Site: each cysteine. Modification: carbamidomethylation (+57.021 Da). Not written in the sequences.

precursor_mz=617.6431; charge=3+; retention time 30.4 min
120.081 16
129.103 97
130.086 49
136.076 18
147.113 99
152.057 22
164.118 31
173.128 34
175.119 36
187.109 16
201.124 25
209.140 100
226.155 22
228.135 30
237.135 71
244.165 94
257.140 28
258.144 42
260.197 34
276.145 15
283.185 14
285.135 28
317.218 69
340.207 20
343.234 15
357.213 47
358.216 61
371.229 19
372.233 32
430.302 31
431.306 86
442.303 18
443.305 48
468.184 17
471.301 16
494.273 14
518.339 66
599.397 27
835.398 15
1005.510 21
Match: HVTVGVNVGYNHTNDPK
Probability correct: 90%
Mods: none; Chemical formula: C80H123N25O26; Calculated monoisotopic mass: 1849.9071 Da; Precursor mass error: +0.2 ppm; Share of listed intensity explained: 43%; Stretches of unproven order: H1-V2, T3-G5, V6-D15
Ion assignments: a2 (209.140), y1 (147.113), y1-H2O (129.103), y2 (244.165), b2 (237.135), y1-NH3 (130.086), internal VTVG (357.213), internal TVG (258.144), y2-H2O (226.155), Imm-Y (136.076), internal HTND (468.184), b5 (494.273)

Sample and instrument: Organisms in this study: Candida albicans and Proteus mirabilis HI4320. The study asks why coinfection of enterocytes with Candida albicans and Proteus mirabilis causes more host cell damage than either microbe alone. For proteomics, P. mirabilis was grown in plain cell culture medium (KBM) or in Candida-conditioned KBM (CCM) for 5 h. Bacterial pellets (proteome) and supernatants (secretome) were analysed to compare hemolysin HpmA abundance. Sample details: strain: HI4320; medium: KBM cell culture medium; treatment: none (unconditioned medium); time: 5 h. Proteins were digested with trypsin. What were the spectra measured on? Q Exactive HF.